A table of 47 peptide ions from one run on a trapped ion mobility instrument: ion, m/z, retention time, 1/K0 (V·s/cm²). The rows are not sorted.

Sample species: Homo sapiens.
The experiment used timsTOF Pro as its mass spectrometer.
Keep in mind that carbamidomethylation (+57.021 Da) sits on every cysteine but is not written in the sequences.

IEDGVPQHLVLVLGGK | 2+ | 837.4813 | 67.7 min | 1.130
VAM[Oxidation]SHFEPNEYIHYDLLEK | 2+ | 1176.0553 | 62.0 min | 1.314
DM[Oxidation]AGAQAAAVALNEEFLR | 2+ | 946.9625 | 76.1 min | 1.155
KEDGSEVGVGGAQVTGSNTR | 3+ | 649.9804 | 27.6 min | 0.966
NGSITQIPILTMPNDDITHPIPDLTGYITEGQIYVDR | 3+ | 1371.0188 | 104.1 min | 1.212
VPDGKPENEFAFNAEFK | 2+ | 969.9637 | 55.1 min | 1.144
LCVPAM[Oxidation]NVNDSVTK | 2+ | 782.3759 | 41.7 min | 1.037
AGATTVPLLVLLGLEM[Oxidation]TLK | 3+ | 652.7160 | 111.6 min | 0.955
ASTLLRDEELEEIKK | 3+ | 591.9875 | 42.2 min | 0.875
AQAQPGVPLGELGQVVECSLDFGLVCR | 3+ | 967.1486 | 108.3 min | 1.163
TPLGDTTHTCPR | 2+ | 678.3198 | 22.1 min | 0.975
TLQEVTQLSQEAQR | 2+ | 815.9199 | 48.0 min | 1.078
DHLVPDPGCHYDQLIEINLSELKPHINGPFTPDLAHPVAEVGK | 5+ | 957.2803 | 88.9 min | 1.140
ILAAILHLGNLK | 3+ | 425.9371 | 69.8 min | 0.808
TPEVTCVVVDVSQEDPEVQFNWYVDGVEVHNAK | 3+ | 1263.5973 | 92.4 min | 1.177
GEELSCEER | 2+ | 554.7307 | 19.1 min | 0.870
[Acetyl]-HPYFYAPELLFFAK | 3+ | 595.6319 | 101.3 min | 0.876
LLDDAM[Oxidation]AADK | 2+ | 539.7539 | 28.6 min | 0.865
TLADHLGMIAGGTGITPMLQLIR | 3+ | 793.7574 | 98.1 min | 0.938
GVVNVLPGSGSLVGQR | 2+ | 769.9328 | 61.6 min | 1.038
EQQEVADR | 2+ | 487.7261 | 1.5 min | 0.830
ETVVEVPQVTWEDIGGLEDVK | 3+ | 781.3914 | 92.6 min | 1.009
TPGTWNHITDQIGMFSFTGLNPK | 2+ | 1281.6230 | 88.1 min | 1.331
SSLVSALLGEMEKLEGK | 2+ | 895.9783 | 102.8 min | 1.209
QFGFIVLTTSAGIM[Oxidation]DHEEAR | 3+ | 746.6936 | 73.5 min | 1.022
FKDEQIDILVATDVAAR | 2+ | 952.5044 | 68.5 min | 1.172
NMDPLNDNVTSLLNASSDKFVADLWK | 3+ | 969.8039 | 102.2 min | 1.000
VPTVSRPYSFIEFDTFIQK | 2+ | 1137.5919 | 83.8 min | 1.276
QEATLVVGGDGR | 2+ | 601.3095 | 33.4 min | 0.902
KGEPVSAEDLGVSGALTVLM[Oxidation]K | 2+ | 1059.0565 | 71.1 min | 1.247
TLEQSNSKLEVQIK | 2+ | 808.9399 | 37.8 min | 1.135
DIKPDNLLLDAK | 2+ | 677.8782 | 56.6 min | 1.009
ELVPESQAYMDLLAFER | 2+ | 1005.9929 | 93.9 min | 1.193
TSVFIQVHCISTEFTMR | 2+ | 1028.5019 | 73.7 min | 1.264
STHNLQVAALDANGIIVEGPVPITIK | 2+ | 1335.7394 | 85.0 min | 1.360
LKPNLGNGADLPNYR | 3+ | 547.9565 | 44.0 min | 0.822
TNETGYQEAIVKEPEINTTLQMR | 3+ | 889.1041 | 62.5 min | 0.991
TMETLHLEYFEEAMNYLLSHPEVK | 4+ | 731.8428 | 103.8 min | 0.937
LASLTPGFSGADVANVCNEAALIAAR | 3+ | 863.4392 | 86.6 min | 1.072
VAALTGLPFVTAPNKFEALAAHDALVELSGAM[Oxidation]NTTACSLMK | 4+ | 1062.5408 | 103.0 min | 1.292
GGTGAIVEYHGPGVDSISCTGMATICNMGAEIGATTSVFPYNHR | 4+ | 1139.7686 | 93.5 min | 1.275
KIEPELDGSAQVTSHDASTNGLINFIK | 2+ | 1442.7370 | 67.6 min | 1.362
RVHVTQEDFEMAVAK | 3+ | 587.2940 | 40.4 min | 0.876
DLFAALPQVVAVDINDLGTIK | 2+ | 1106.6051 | 110.0 min | 1.272
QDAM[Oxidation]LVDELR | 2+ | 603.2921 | 46.4 min | 0.930
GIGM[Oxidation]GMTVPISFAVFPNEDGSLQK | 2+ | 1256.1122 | 91.5 min | 1.327
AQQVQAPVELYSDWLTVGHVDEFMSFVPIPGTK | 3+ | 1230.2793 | 108.4 min | 1.177